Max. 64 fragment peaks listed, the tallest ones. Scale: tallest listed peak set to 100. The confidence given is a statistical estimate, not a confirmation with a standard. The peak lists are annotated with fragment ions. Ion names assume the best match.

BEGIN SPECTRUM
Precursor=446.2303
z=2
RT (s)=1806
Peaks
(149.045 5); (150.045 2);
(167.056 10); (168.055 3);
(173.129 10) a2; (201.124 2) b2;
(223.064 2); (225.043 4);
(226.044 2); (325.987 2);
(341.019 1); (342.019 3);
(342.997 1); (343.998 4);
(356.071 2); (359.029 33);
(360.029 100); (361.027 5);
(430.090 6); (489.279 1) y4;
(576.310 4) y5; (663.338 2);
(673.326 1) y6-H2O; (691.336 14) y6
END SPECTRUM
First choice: SLDSNLSR - 90%
Mods: none; Molecular formula: C35H62N12O15; Monoisotopic mass: 890.4458 Da; Bonds covered: 3 of 7; Observed mass: 890.446 Da; Order not shown by the fragments: S1-L2, N5-R8

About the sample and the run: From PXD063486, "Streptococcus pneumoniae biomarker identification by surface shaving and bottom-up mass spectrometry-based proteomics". Origin (species): Streptococcus pneumoniae. Recorded for this sample: strain: CCUG 17113; material: intact cells (surface-shaved peptides); medium: Columbia agar with 5% horse blood; time: 18 h (stationary phase); extract: trypsin surface shaving; method: Orbitrap Fusion Lumos, DDA. Protease: trypsin.